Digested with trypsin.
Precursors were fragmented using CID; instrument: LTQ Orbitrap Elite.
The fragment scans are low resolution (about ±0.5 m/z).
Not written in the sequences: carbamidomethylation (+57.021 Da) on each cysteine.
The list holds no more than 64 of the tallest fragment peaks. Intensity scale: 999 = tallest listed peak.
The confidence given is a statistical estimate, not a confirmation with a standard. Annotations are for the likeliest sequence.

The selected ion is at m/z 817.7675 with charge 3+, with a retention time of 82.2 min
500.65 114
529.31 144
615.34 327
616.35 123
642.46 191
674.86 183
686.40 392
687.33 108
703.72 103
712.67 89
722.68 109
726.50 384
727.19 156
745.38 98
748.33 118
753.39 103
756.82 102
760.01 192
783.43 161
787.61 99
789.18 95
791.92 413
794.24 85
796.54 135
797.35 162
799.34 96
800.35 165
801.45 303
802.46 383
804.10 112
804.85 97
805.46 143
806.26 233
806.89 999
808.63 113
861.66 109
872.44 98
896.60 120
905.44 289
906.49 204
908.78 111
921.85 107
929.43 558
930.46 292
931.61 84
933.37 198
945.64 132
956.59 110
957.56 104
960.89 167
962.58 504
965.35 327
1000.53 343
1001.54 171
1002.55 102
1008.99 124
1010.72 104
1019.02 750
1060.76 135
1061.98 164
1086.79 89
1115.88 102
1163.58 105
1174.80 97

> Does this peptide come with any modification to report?
No.

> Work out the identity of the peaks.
[(529.31, "b5"), (615.34, "y6"), (616.35, "y6 13C"), (642.46, "b6"), (674.86, "y14 2+"), (686.40, "y7"), (687.33, "y7 13C"), (726.50, "b13 2+"), (748.33, "y15 2+"), (783.43, "y8-H2O"), (801.45, "y8"), (804.85, "y16 2+"), (872.44, "y9"), (905.44, "y18 2+"), (929.43, "y10"), (930.46, "y10 13C"), (956.59, "b9"), (1000.53, "y11"), (1001.54, "y11 13C"), (1019.02, "y20 2+"), (1060.76, "b21 2+"), (1163.58, "y12")]

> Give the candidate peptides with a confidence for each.
SSLKLLSNLFANYAGADAPADKGK
How sure: 0.99

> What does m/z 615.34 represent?
At m/z 615.34 the ion is y6, which denotes the last 6 residues (PADKGK), charge 1+.

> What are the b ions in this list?
b5, b6, b9, b13 and b21.